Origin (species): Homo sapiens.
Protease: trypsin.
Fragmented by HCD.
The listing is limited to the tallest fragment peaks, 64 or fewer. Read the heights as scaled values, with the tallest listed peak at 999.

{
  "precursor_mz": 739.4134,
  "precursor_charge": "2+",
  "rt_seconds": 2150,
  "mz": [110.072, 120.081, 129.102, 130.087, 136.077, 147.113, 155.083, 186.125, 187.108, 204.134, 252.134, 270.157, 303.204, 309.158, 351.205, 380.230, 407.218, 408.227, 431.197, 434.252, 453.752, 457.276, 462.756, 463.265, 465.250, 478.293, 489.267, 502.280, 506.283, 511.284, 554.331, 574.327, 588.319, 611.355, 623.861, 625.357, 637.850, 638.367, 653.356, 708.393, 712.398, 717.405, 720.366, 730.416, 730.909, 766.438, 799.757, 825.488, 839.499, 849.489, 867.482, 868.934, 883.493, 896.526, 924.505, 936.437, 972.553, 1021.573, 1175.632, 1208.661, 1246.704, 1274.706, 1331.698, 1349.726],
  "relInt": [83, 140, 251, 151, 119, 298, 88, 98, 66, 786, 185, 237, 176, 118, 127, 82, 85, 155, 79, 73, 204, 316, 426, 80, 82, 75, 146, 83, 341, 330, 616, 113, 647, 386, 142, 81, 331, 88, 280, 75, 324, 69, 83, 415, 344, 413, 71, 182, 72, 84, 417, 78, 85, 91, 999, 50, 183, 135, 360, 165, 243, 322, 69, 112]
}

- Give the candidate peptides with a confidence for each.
  * [+42.0106]-ARHVFLTGPPGVGK (99%)

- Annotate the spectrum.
  147.11 y1+, 204.13 y2+, 303.20 y3+, 457.28 y5+, 554.33 y6+, 611.36 y7+, 712.40 y8+, 825.49 y9+, 972.55 y10+, 270.16 b2+, 407.22 b3+, 506.28 b4+, 653.36 b5+, 766.44 b6+, 867.48 b7+, 434.25 b7++, 924.51 b8+, 462.76 b8++, 1021.57 b9+, 511.28 b9++, 1175.63 b11+, 588.32 b11++, 1274.71 b12+, 637.85 b12++, 129.10 y1-H2O+, 130.09 y1-NH3+, 186.13 y2-H2O+, 187.11 y2-NH3+, 453.75 b8-H2O++, 502.28 b9-H2O++, 478.29 a4+, 625.36 a5+, 1246.70 a12+, 730.42 precursor-H2O++, 730.91 precursor-NH3++, 155.08 int. GP, 252.13 int. GPP, 309.16 int. GPPG, 351.21 int. PPGV, 408.23 int. PPGVG, 110.07 imm H, 120.08 imm F